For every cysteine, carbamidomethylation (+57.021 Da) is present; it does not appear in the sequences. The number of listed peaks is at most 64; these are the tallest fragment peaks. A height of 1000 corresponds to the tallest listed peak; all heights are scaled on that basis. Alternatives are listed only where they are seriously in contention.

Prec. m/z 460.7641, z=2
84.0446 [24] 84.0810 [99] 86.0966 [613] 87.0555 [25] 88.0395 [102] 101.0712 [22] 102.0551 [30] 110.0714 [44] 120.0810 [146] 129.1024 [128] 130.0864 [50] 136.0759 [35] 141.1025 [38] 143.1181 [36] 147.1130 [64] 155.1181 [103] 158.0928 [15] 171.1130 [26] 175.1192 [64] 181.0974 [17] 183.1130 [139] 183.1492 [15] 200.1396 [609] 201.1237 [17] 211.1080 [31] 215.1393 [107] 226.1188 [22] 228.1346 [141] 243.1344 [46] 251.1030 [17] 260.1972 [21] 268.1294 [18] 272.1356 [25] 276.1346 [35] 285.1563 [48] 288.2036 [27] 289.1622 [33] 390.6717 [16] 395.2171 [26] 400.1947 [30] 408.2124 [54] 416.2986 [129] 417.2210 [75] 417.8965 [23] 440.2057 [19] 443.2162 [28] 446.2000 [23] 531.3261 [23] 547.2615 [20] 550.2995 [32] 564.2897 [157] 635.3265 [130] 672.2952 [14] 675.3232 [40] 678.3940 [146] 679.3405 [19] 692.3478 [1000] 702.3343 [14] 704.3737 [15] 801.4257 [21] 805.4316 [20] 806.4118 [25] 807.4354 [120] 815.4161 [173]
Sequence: IEFN[Deamidated]KLR (confident, 99%)
Modified residues: deamidation on N4; Chemical formula: C42H69N11O12; Precursor mass error: +1.0 ppm; Matched intensity: 30%; Backbone bonds with an ion: 6 of 6; Precursor neutral mass: 919.514 Da; Order not shown by the fragments: none
Fragment annotation:
mz,ion
84.0446,imm E-H2O
84.0810,imm K-NH3
86.0966,imm L/I
102.0551,imm E
120.0810,imm F
158.0928,y1-NH3
175.1192,y1
215.1393,a2
243.1344,b2
288.2036,y2
395.2171,y6-H2O++
416.2986,y3
531.3261,y4
678.3940,y5
807.4354,y6

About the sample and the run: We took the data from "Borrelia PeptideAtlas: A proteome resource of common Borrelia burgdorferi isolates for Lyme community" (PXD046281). The biological material was derived from Borreliella burgdorferi. Recorded for this sample: run type: fraction series; strain: B31-5A4; extract: total proteome, high pH reversed-phase fractionation; fraction: fraction 2.